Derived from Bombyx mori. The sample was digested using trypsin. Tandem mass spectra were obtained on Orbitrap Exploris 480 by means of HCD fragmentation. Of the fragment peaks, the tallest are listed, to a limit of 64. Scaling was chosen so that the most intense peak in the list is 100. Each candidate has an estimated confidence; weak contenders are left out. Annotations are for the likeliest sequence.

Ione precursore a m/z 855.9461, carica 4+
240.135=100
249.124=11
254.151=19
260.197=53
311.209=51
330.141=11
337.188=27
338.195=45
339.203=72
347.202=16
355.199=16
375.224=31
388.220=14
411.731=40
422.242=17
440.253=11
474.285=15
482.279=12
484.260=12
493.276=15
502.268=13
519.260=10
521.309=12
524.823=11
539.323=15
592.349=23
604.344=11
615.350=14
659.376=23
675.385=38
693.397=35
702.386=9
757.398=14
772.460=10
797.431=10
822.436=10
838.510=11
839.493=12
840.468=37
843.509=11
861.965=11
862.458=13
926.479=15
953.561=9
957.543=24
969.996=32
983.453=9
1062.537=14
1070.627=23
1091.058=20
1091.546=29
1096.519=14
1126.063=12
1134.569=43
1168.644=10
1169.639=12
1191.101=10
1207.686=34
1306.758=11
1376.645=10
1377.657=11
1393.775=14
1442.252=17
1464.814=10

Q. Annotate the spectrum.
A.
260.197 y2 +LK
375.224 y3 +D
659.376 y6 +NAV
772.460 y7 +I
843.509 y8 +A
957.543 y9 +N
1070.627 y10 +L
1207.686 y11 +H
604.344 y11^2
1306.758 y12 +V
1393.775 y13 +S
1464.814 y14 +A
797.431 y15^2 +E
861.965 y16^2 +E
926.479 y17^2 +E
969.996 y18^2 +S
1062.537 y20^2 +GQ
1091.058 y21^2 +G
1134.569 y22^2 +S
1191.101 y23^2 +L
440.253 b5
539.323 b6 +V
693.397 b8 +PG
1126.063 y22-NH3^2
422.242 b5-H2O
521.309 b6-H2O
675.385 b8-H2O
240.135 int PAA
249.124 int TF
254.151 int VPG
330.141 int SGGQ
339.203 int VPAA
355.199 int PGVT
493.276 int PAAVPG
502.268 int PGVTF
615.350 int PGVTFL

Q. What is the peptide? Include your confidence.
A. TVPAAVPGVTFLSGGQSEEEASVHLNAINAVDLK
Probability: 99%

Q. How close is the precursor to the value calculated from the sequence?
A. The deviation from the calculated m/z of 855.9466 is -0.6 ppm.

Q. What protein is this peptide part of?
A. Fructose-bisphosphate aldolase (778467, A0A8R2DMD5), residues 288 to 321 (other genes whose proteins hold it: 1).

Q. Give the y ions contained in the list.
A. y2, y3, y6, y7, y8, y9, y10, y11, y12, y13, y14, y15, y16, y17, y18, y20, y21, y22 and y23.

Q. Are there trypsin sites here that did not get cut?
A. There are none.